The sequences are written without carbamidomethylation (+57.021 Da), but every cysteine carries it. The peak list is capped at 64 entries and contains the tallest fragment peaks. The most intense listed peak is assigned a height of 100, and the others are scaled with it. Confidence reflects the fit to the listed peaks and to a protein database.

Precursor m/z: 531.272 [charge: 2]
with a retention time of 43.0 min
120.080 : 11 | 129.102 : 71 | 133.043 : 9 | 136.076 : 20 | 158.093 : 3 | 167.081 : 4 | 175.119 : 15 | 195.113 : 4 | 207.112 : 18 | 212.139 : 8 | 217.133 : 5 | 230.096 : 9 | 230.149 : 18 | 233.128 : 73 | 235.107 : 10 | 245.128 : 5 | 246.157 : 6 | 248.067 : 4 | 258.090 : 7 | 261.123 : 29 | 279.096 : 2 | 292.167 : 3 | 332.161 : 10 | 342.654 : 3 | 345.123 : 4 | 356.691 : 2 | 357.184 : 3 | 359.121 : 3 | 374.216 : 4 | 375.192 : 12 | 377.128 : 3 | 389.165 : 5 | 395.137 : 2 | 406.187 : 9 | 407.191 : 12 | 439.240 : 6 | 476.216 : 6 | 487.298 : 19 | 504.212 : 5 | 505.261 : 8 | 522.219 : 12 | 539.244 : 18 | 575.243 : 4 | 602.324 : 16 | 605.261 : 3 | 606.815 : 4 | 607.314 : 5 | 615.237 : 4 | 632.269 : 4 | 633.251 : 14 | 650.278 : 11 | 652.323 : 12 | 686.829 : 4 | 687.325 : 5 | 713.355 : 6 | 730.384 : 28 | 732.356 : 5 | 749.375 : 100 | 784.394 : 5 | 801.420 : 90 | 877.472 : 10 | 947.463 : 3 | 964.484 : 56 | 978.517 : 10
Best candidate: PYAQDLQAR
Certainty: 0.99
Alternatives: none in contention
Mods: none | Calculated mass: 1060.5302 Da | Explained intensity: 48% | Backbone bonds with an ion: 8 of 8 | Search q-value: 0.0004 | Protein match: Apolipoprotein A-IV (A0A8C4DD04) | Position in protein: 266-274 | Taxon: Dicentrarchus labrax | Precursor neutral mass: 1060.529 Da | Termini: one end was not made by the enzyme | Order not fixed by the main ion series: none
Peak annotations:
mz,ion
136.08,Imm-Y
158.09,y(1)-NH3
175.12,y(1)
207.11,internal YA-CO
233.13,a(2)
235.11,internal YA
246.16,y(2)
261.12,b(2)
332.16,b(3)
356.69,y(6)-H2O++
357.18,y(3)-NH3
374.22,y(3)
487.30,y(4)
575.24,b(5)
602.32,y(5)
713.36,y(6)-NH3
730.38,y(6)
784.39,y(7)-NH3
801.42,y(7)
947.46,y(8)-NH3
964.48,y(8)

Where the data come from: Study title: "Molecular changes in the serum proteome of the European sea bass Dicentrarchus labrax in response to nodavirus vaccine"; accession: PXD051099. The biological source of the sample is Dicentrarchus labrax. The study characterises the serum proteome of European sea bass by shotgun proteomics and compares serum from fish vaccinated against red-spotted grouper nervous necrosis nodavirus (RGNNV) with serum from unvaccinated fish. Conditions of this sample: material: blood serum. For digestion, trypsin was used. MS used: Orbitrap Exploris 480.